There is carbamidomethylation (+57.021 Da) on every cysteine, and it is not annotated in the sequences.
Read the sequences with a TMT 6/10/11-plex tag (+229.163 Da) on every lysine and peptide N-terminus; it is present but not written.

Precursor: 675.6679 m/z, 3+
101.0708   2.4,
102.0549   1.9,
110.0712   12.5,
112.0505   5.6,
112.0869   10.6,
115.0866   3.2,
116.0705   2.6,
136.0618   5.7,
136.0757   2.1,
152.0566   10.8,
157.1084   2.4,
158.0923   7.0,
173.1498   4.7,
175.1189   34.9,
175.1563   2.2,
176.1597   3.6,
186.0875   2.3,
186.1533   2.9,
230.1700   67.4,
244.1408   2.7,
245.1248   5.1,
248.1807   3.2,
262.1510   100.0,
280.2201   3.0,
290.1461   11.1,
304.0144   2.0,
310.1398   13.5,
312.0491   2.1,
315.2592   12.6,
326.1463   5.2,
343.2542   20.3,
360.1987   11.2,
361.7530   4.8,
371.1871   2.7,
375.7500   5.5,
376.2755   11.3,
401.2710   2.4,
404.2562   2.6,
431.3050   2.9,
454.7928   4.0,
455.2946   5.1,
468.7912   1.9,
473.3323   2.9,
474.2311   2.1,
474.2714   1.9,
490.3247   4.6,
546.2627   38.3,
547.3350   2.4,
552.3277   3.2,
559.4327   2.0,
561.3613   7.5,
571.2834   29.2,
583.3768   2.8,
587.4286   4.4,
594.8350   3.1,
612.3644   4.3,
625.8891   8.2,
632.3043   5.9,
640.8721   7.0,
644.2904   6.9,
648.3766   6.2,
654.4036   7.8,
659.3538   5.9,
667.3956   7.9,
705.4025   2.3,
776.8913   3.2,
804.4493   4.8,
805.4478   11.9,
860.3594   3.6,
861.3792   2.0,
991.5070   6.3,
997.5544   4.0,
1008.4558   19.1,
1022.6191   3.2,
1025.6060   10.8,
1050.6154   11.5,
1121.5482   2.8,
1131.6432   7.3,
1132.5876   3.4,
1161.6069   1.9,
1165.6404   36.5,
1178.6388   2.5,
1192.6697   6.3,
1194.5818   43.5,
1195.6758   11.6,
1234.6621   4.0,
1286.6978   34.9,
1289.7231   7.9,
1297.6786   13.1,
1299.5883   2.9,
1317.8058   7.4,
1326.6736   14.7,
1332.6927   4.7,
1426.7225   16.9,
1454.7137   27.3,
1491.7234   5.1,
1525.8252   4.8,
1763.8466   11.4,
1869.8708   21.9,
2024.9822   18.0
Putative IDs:
1. KYWNDCEPPDSR (99%)
Chemical formula: C83[13C]8H135N21[15N]2O27S | Intensity explained: 43% | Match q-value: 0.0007 | Protein's organism: Homo sapiens | Precursor neutral mass: 2023.982 Da | Residues whose order the peaks leave open: C6-E7, P9-D10
Peak annotations:
102.05: E immonium
112.09: R-17 immonium
136.08: Y immonium
157.11: y1-18
158.09: y1-17
175.12: y1
230.17: whole tag
244.14: y2-18
245.12: y2-17
262.15: y2
310.14: int. PPD
375.75: b2^2+
468.79: b3^2+
474.23: y4
559.43: a1
571.28: y5
587.43: b1
860.36: y7
1022.62: a4
1050.62: b4
1165.64: b5
1426.72: a7
1454.71: b7
1763.85: b10
2024.98: p

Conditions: Species sampled: Homo sapiens. Conditions of this sample: material: esophageal biopsy; multiplexed: Barrett's esophagus, paired adjacent normal and non-Barrett's control biopsies. Enzyme used for proteolysis: trypsin. Note that the instrument was Q Exactive HF-X. These are deconvoluted peaks, so an ion of higher charge, the precursor included, can appear at its 1+ m/z.